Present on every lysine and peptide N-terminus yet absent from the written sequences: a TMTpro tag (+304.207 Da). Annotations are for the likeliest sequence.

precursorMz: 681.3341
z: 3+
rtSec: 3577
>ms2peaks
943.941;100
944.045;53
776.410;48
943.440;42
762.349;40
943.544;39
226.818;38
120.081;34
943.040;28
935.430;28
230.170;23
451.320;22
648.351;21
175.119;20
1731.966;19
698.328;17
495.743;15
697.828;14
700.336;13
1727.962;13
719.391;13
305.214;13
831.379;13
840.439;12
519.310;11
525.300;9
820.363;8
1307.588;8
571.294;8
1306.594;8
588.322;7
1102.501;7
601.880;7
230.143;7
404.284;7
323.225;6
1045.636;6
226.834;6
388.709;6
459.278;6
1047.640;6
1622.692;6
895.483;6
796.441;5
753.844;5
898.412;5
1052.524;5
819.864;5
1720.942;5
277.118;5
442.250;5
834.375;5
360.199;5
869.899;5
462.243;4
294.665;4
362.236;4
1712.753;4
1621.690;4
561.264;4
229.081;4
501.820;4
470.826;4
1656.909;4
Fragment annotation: y1 +R = 175.12; y3 +QR = 459.28; y3^2 = 230.14; y4 +E = 588.32; y4^2 = 294.67; y8^2 = 495.74; y12^2 = 697.83; y13^2 +E = 762.35; y14^2 +D = 819.86; b1 +V = 404.28; b2 +D = 519.31; b3 +E = 648.35; b4 +A = 719.39; b5 +G = 776.41; b7 +FE = 1052.52; y3-17 = 442.25; y4-17 = 571.29; y5-17 = 700.34; y6-17 = 831.38; y9-17 = 1102.50; y11-17 = 1306.59; y14-17 = 1621.69; imm. F = 120.08; whole tag = 305.21; y12^2 iso1 = 698.33; y14^2 iso1 = 820.36; y11-17 iso1 = 1307.59; y14-17 iso1 = 1622.69
Candidate sequences: {"VDEAGFEAAMEEQRR": 0.99}
Modified residues: only the fixed ones; Molecular formula: C79[13C]7H137N23[15N]2O30S; Intensity explained: 40%; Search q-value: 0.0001; Neutral mass: 2040.980 Da; Order not fixed by the main ion series: F6-E7, A8-E11, Q13-R14

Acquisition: The protein sample was treated with trypsin for digestion. Measurements were performed with Orbitrap Fusion Lumos as the instrument.